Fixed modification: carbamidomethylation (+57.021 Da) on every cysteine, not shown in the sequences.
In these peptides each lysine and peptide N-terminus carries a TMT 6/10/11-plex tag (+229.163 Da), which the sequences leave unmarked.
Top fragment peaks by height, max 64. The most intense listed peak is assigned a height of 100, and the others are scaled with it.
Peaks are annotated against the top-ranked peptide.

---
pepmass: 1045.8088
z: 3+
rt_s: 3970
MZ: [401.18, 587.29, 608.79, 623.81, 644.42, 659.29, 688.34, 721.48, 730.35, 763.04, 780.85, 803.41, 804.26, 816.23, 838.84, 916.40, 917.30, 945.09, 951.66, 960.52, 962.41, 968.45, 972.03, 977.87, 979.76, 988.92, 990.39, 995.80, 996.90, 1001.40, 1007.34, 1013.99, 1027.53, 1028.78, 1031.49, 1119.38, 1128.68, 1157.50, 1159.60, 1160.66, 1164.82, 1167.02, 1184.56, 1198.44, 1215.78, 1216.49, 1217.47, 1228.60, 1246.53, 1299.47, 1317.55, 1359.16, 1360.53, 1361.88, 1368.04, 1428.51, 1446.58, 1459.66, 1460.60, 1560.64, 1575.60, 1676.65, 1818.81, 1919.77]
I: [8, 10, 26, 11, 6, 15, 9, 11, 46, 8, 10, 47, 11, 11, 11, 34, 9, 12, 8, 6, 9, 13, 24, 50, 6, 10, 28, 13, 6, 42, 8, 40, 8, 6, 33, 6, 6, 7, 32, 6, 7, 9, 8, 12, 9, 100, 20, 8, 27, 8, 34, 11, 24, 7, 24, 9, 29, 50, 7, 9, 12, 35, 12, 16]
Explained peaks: 401.18: y4+ | 587.29: b3+ | 608.79: y11++ | 623.81: b9++ | 659.29: y12++ | 688.34: b4+ | 730.35: b11++ | 780.85: b12++ | 803.41: b5+ | 838.84: y15++ | 916.40: b6+ | 917.30: b6+ iso1 | 945.09: b23+++ or y17++ | 951.66: b15-H2O++ | 960.52: b15++ | 977.87: b24+++ | 979.76: y18-H2O++ | 988.92: y18++ | 990.39: y9+ | 1001.40: b25+++ | 1031.49: b7+ | 1119.38: y10+ | 1157.50: b19-H2O++ | 1159.60: b8+ | 1160.66: b8+ iso1 | 1167.02: y21++ or b19++ | 1198.44: y11-H2O+ | 1216.49: y11+ | 1217.47: y11+ iso1 | 1228.60: b9-H2O+ | 1246.53: b9+ | 1299.47: b21++ or y12-H2O+ | 1317.55: y12+ | 1359.16: b22-H2O++ | 1360.53: b10+ | 1368.04: b22++ | 1446.58: y13+ | 1459.66: b11+ | 1460.60: b11+ iso1 | 1560.64: b12+ | 1575.60: y14+ | 1676.65: y15+ | 1818.81: b14+ | 1919.77: b15+
First choice: DELTDLDQSNVTEETPEGEEHHPVAD, probability 99%
Formula: C127[13C]4H200N33[15N]O55 | Mass error: +1.4 ppm | Matched intensity: 81% | Bonds covered: 18 of 25 | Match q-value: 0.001 | Organism: Homo sapiens | Peptide ends: one end was not made by the enzyme

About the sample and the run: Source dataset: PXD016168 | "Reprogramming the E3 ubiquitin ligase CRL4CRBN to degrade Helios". The biological source of the sample is Homo sapiens. Sample details: run type: fraction series; strain: Jurkat; material: cells; health: T-cell acute lymphoblastic leukemia cell line; time: 4 hours; tmt channels: vehicle (DMSO) x3, ALV1 1 µM, ALV2 1 µM; fraction: 1. Peptides were generated by digestion with trypsin. Precursors were fragmented using CID; instrument: Orbitrap Fusion Lumos. Fragments were measured at unit resolution, so match them within 0.5 m/z.